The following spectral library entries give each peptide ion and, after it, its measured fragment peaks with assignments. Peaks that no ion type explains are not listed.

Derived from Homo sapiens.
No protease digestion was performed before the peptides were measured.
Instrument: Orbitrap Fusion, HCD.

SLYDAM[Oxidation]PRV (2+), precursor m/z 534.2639
[86.096, 47] [imm(L/I)],[136.076, 50] [imm(Y)],[173.128, 100] [a2],[201.123, 34] [b2],
[251.103, 4] [internal YD-CO],[257.161, 2] [y2-NH3],[279.098, 8] [internal YD],[350.134, 3] [internal YDA],
[354.214, 11] [y3-NH3],[364.187, 7] [b3],[371.240, 24] [y3],[434.205, 30] [y7++],
[454.277, 2] [y4-CH4SO],[475.725, 2] [b8++],[479.213, 4] [b4],[518.276, 7] [y4],
[525.262, 3] [parent-H2O++],[525.315, 22] [y5-CH4SO],[550.250, 2] [b5],[589.313, 24] [y5],
[640.341, 21] [y6-CH4SO],[679.270, 4] [b6-H2O],[697.285, 6] [b6],[704.339, 47] [y6],
[803.404, 32] [y7-CH4SO],[849.387, 2] [y7-H2O],[867.402, 90] [y7]
ID confidence: 0.99

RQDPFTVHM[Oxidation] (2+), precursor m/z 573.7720
[110.072, 100] [imm(H)],[112.087, 3] [imm(R-NH3)],[120.081, 5] [imm(F)],[166.054, 10] [y1],
[209.141, 6] [internal VH-CO],[237.136, 5] [internal VH],[239.115, 15] [y2-CH4SO],[285.104, 3] [y2-H2O],
[303.114, 16] [y2],[338.185, 3] [y3-CH4SO],[383.170, 7] [b3-NH3],[400.197, 52] [b3],
[402.184, 4] [y3],[491.249, 4] [b8++],[497.249, 4] [b4],[616.323, 4] [a5],
[644.320, 7] [b5],[683.357, 4] [y6-CH4SO],[727.358, 8] [b6-H2O],[745.367, 11] [b6],
[747.356, 7] [y6],[816.442, 24] [a7],[826.425, 3] [b7-H2O],[844.437, 34] [b7],
[981.498, 4] [b8]
ID confidence: 0.99

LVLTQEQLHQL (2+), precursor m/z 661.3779
[101.071, 11] [imm(Q)],[110.071, 27] [imm(H)],[185.165, 100] [a2],[187.144, 8] [internal LT-CO],
[197.129, 11] [internal LT-H2O],[213.160, 75] [b2],[215.139, 12] [internal LT],[230.114, 13] [internal TQ],
[242.150, 16] [y2-H2O],[243.134, 10] [y2-NH3],[251.151, 12] [internal LH],[258.109, 7] [internal QE],
[260.161, 8] [y2],[266.125, 15] [internal HQ],[326.244, 16] [b3],[379.209, 11] [y3-H2O],
[397.220, 44] [y3],[427.292, 8] [b4],[510.304, 13] [y4],[555.302, 29] [y9++],
[595.831, 11] [b10++],[604.836, 6] [y10++],[638.364, 13] [y5],[652.373, 24] [parent-H2O++],
[652.869, 27] [parent-NH3++],[767.404, 30] [y6],[878.437, 16] [y7-NH3],[895.463, 28] [y7],
[925.535, 8] [b8],[978.503, 16] [y8-H2O],[979.490, 8] [y8-NH3],[996.510, 70] [y8],
[1092.574, 8] [y9-NH3],[1109.593, 70] [y9]
ID confidence: 0.99

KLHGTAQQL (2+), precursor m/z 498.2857
[84.044, 100] [imm(Q-NH3)],[84.081, 57] [imm(K-NH3)],[86.096, 61] [imm(L/I)],[101.071, 73] [imm(Q)],
[110.071, 59] [imm(H)],[132.102, 36] [y1],[195.088, 36] [internal HG],[200.103, 13] [internal AQ],
[224.175, 8] [b2-H2O],[242.150, 61] [y2-H2O],[242.186, 17] [b2],[243.134, 73] [y2-NH3],
[251.150, 14] [internal LH],[260.160, 23] [y2],[278.125, 11] [internal HGT-H2O],[296.135, 16] [internal HGT],
[304.679, 9] [b6++],[360.196, 20] [b7-NH3++],[361.235, 25] [b3-H2O],[367.173, 19] [internal HGTA],
[368.709, 39] [b7++],[371.191, 8] [y3-NH3],[379.245, 42] [b3],[424.226, 25] [b8-NH3++],
[432.738, 82] [b8++],[436.267, 8] [b4],[489.281, 21] [parent-H2O++],[489.773, 55] [parent-NH3++],
[537.315, 15] [b5],[580.357, 8] [a6],[590.342, 14] [b6-H2O],[608.353, 26] [b6],
[617.326, 11] [y6],[718.399, 13] [b7-H2O],[719.387, 13] [b7-NH3],[736.410, 81] [b7],
[754.384, 15] [y7],[847.445, 7] [b8-NH3],[864.468, 21] [b8]
ID confidence: 0.99